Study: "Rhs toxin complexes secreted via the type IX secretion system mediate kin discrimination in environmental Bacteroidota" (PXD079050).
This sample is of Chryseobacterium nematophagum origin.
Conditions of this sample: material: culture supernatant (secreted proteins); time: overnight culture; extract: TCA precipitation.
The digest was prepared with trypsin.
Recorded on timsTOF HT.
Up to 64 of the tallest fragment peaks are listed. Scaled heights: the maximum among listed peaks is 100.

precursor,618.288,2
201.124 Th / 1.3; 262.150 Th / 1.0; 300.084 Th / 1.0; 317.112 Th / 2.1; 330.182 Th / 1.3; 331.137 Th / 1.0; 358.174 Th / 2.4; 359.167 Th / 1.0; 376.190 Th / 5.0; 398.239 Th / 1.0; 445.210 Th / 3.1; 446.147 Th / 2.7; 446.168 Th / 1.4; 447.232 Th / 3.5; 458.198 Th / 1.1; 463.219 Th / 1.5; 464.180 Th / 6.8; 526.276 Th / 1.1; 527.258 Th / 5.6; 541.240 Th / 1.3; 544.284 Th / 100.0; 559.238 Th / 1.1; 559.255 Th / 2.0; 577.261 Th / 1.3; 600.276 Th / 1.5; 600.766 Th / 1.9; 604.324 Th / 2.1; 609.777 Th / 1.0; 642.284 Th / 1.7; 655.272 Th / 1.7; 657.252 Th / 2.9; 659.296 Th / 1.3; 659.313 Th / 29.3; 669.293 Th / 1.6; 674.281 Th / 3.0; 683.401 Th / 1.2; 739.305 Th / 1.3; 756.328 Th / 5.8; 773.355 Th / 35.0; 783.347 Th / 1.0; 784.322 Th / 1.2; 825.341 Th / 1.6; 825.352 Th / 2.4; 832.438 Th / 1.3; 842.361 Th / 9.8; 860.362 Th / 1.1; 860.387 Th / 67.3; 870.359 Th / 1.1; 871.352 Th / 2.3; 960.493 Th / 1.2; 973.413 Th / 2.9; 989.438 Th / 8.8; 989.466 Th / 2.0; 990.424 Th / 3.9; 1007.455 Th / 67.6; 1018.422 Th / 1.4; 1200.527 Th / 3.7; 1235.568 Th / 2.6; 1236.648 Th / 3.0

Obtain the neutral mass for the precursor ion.
Take the m/z, subtract 1.00728, multiply what remains by 2, and you get 1234.561 Da.

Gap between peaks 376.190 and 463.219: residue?
The spacing of 87.029 matches serine (S), whose residue mass is 87.032.

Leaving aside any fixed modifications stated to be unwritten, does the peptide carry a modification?
No, there is none to report.

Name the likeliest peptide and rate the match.
EVFSNDPANSR [confident, 99%]

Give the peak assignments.
262.150 (y2), 447.232 (y4), 544.284 (y5), 659.313 (y6), 773.355 (y7), 1007.455 (y9), 376.190 (b3), 463.219 (b4), 577.261 (b5), 860.387 (b8), 359.167 (y3-17), 526.276 (y5-18), 527.258 (y5-17), 642.284 (y6-17), 756.328 (y7-17), 989.438 (y9-18), 990.424 (y9-17), 358.174 (b3-18), 445.210 (b4-18), 559.255 (b5-18), 674.281 (b6-18), 842.361 (b8-18), 201.124 (a2), 609.777 (parent-17^2), 1235.568 (parent), 317.112 (internal SND), 464.180 (internal FSND)